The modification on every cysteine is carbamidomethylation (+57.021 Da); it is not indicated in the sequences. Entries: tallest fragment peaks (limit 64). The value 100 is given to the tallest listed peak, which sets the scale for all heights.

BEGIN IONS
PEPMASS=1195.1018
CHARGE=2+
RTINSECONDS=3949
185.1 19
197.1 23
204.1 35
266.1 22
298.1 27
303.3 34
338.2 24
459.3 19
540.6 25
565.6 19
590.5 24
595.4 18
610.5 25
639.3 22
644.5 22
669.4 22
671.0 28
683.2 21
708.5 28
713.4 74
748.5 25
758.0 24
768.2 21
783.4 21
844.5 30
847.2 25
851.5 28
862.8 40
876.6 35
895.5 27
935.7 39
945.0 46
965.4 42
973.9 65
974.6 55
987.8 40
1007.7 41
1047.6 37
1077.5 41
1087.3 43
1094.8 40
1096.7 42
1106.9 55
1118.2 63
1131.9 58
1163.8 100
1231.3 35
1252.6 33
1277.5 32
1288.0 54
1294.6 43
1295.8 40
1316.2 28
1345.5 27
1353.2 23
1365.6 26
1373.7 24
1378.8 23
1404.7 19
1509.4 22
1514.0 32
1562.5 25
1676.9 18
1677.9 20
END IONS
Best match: TLTSVHEAM[Oxidation]LEDVAYPAEIVGK, 0.90
Formula: C105H169N25O36S; Theoretical neutral mass: 2388.1883 Da; Precursor error: +0.3 ppm; Explained intensity: 18%; Bond coverage: 8 of 21; Species: Arabidopsis thaliana; Precursor neutral mass: 2388.189 Da; Stretches of unproven order: T1-V5, A8-A14, P16-E18, G21-K22
Annotated peaks: 204.1 is y2, 303.3 is y3, 713.4 is y7, 876.6 is y8, 945.0 is y17²⁺, 639.3 is b6, 768.2 is b7, 1676.9 is b15, 987.8 is b18²⁺, 197.1 is b2-H2O, 298.1 is b3-H2O, 1677.9 is b15 iso1

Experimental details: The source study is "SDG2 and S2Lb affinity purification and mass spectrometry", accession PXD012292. The analysed material came from Arabidopsis thaliana. Conditions of this sample: material: seedlings; time: 10 days old. Proteolysis: trypsin. The data come from Orbitrap Fusion. Fragment masses are of low resolution, good to about 0.5 m/z.